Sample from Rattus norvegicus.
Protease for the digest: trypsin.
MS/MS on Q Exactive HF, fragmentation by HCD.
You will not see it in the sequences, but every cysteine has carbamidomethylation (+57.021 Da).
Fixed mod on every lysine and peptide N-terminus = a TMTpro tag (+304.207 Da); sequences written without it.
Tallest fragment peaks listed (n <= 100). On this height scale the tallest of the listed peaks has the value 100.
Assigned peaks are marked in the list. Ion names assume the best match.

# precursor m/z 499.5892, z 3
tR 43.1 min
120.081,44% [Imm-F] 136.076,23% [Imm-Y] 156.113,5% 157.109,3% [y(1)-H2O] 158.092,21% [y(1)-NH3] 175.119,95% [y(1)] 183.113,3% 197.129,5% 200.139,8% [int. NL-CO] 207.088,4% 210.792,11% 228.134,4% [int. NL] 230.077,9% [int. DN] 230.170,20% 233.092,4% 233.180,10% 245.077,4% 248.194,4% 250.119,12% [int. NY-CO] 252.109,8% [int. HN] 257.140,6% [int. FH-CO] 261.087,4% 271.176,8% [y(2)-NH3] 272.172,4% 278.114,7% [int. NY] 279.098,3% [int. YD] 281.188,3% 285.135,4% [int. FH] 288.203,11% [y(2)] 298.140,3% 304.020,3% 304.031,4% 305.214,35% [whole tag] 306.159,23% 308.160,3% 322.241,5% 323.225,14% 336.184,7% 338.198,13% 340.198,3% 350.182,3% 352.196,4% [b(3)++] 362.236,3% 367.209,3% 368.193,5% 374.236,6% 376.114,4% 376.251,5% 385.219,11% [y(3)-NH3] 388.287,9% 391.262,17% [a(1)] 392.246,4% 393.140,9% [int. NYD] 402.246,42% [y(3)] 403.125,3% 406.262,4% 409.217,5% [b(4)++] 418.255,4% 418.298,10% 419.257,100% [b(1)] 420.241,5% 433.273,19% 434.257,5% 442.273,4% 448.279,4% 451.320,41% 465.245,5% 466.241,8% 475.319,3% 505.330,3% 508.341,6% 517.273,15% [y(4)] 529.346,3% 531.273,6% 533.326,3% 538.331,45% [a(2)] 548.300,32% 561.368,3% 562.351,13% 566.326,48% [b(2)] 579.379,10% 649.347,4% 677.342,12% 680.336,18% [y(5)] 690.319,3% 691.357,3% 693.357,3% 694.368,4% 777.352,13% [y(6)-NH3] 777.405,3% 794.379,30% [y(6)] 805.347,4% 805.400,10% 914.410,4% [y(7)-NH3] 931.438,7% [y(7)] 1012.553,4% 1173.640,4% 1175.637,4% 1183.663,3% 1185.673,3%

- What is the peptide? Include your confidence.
  1. NFHNYDNLR (prob. 99%)

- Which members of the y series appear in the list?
  y1, y2, y3, y4, y5, y6 and y7.

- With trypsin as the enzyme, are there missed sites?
  No missed sites.